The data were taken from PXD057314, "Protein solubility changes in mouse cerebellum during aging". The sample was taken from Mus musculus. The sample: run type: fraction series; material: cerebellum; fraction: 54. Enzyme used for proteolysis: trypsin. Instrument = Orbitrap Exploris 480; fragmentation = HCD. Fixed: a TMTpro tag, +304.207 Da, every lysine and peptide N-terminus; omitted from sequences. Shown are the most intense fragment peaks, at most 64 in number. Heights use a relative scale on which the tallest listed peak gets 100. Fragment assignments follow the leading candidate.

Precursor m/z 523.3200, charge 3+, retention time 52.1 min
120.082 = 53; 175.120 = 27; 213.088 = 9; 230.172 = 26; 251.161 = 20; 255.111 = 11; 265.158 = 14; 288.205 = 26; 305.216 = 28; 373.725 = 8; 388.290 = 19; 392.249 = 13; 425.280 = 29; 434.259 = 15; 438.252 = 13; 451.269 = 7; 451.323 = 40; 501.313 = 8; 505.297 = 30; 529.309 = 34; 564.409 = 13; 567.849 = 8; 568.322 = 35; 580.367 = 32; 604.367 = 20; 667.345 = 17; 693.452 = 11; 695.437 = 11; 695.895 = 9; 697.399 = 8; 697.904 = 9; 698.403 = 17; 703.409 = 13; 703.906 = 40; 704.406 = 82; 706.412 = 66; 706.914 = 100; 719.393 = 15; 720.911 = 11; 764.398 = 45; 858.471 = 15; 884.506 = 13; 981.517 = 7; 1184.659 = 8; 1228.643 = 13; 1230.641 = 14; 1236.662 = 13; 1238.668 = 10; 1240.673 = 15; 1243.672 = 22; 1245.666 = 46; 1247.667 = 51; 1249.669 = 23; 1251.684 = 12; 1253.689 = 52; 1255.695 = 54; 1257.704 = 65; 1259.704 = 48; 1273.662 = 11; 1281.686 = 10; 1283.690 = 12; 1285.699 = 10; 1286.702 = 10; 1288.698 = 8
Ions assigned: 451.323 y1; 580.367 y2; 693.452 y3; 425.280 y4++; 567.849 y7++; 434.259 b1; 505.297 b2; 604.367 b3; 719.393 b4; 438.252 b5++; 858.471 b5-NH3; 305.216 intact tag
Assignment: EAVDRLEK (90%)
Mods: only the fixed ones
Share of listed intensity explained: 17%
From protein: Glutamyl-tRNA(Gln) amidotransferase subunit C, mitochondrial (Gatc, Q8CBY0)
Residues: 70-77
Species: Mus musculus
Observed mass: 1566.938 Da
Order not fixed by the main ion series: none